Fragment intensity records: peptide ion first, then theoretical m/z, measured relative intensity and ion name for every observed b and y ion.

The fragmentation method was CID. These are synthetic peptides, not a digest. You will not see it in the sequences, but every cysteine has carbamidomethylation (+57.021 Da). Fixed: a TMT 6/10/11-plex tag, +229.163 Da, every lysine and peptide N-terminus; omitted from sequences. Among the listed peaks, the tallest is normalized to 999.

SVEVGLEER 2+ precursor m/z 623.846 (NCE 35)
175.119	30 (y1)
304.162	689 (y2)
317.202	150 (b1)
351.693	10 (y6^2)
416.271	170 (b2)
433.204	30 (y3)
545.313	709 (b3)
546.288	190 (y4)
603.310	350 (y5)
644.382	260 (b4)
701.403	460 (b5)
702.378	649 (y6)
814.487	460 (b6)
831.421	190 (y7)
930.489	180 (y8)
943.530	999 (b7)
1072.572	350 (b8)

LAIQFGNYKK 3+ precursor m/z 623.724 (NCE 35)
188.642	24 (y1^2)
343.254	219 (b1)
367.270	49 (y2^2)
376.276	171 (y1)
414.291	244 (b2)
448.802	122 (y3^2)
505.824	73 (y4^2)
527.375	219 (b3)
534.334	171 (y5^2)
607.869	341 (y6^2)
655.434	219 (b4)
671.898	463 (y7^2)
728.440	414 (y8^2)
733.534	122 (y2)
747.448	244 (b9^2)
763.958	999 (y9^2)
802.502	97 (b5)
859.524	244 (b6)
896.597	49 (y3)
973.567	73 (b7)
1067.661	73 (y5)
1136.630	24 (b8)
1214.730	49 (y6)

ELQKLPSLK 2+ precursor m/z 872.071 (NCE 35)
359.213	110 (b1)
376.276	200 (y1)
472.297	70 (b2)
479.310	40 (b4^2)
489.360	110 (y2)
535.852	60 (b5^2)
572.397	60 (y6^2)
576.392	60 (y3)
584.379	20 (b6^2)
600.355	110 (b3)
627.895	90 (b7^2)
636.426	60 (y7^2)
673.445	999 (y4)
684.437	60 (b8^2)
692.968	470 (y8^2)
786.529	310 (y5)
957.613	490 (b4)
1070.697	669 (b5)
1143.786	130 (y6)
1167.750	20 (b6)
1254.782	100 (b7)
1271.845	50 (y7)
1367.866	100 (b8)
1384.929	90 (y8)

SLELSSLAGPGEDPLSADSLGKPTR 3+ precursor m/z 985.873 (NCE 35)
317.202	11 (b1)
373.219	42 (y3)
394.253	11 (y5^2)
430.286	32 (b2)
494.311	319 (y7^2)
551.825	21 (y8^2)
559.329	106 (b3)
587.343	21 (y9^2)
630.859	64 (y10^2)
672.413	85 (b4)
687.401	21 (y11^2)
730.477	21 (y4)
735.927	999 (y12^2)
759.445	74 (b5)
787.499	53 (y5)
793.441	96 (y13^2)
846.477	96 (b6)
857.962	11 (y14^2)
886.473	11 (y15^2)
900.583	21 (y6)
934.999	181 (y16^2)
959.561	117 (b7)
963.510	223 (y17^2)
987.615	32 (y7)
999.029	64 (y18^2)
1030.598	244 (b8)
1055.571	42 (y19^2)
1087.620	149 (b9)
1099.087	53 (y20^2)
1102.642	42 (y8)
1142.603	64 (y21^2)
1173.679	42 (y9)
1199.145	74 (y22^2)
1241.694	21 (b11)
1260.711	64 (y10)
1263.666	42 (y23^2)
1292.200	85 (b22^2)
1320.208	32 (y24^2)
1370.736	42 (b12)
1373.795	21 (y11)
1391.250	21 (b24^2)
1470.848	117 (y12)
1485.763	361 (b13)
1585.875	21 (y13)
1926.013	11 (y17)
1968.996	53 (b18)

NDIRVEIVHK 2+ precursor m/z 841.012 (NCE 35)
344.213	20 (b1)
376.276	210 (y1)
459.240	170 (b2)
513.335	140 (y2)
555.353	40 (y7^2)
572.324	50 (b3)
584.848	20 (b8^2)
612.403	999 (y3)
653.377	60 (b9^2)
669.409	40 (y9^2)
725.487	100 (y4)
728.425	40 (b4)
854.530	30 (y5)
953.598	60 (y6)
956.536	100 (b6)
1069.620	60 (b7)
1109.699	10 (y7)
1168.689	100 (b8)
1222.783	150 (y8)
1305.748	130 (b9)

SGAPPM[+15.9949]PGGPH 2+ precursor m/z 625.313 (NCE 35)
253.130	130 (y2)
310.151	100 (y3)
317.202	40 (b1)
367.172	40 (y4)
374.224	80 (b2)
438.705	10 (y9^2)
445.261	430 (b3)
464.225	999 (y5)
467.216	40 (y10^2)
542.314	170 (b4)
611.261	100 (y6)
639.366	20 (b5)
708.313	90 (y7)
786.402	759 (b6)
805.366	330 (y8)
876.403	90 (y9)
883.455	10 (b7)
933.425	230 (y10)
940.476	100 (b8)
997.497	320 (b9)
1094.550	40 (b10)